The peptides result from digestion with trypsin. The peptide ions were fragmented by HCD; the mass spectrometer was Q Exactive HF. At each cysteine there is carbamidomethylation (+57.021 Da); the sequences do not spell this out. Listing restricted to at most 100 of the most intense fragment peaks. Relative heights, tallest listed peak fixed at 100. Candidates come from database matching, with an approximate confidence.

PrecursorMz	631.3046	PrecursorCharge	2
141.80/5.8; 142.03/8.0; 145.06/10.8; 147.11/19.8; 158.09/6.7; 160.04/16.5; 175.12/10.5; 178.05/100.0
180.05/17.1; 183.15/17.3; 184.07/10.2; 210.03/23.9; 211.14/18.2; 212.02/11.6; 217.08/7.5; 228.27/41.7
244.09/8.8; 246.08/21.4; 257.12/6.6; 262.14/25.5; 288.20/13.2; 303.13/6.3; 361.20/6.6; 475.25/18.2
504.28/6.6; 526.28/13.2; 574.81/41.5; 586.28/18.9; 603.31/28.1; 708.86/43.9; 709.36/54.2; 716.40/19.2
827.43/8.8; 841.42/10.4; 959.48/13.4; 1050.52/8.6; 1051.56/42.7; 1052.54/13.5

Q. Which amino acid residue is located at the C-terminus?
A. Lysine, i.e. K.

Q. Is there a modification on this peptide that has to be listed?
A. None to report.

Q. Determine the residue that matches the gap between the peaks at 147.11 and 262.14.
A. The gap comes to 115.03. The residue that fits is aspartate (D), residue mass 115.03.

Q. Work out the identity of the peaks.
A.
y1 +K: 147.11
y2 +D: 262.14
y4 +NV: 475.25
y5 +Q: 603.31
y6 +I: 716.40
y8 +DQ: 959.48
b2 +GS: 145.06
b4 +GT: 303.13
y5-NH3: 586.28
y7-NH3: 827.43
b3-H2O: 184.07

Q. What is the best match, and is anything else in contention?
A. GSGTDQIQNVDK
Confidence: 0.99

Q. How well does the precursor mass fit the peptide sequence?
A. The m/z calculates to 631.3046, so the error is 0.0 ppm.

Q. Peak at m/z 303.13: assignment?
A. The ion b4 gives the peak at m/z 303.13; it corresponds to the first 4 residues (GSGT), charge 1+.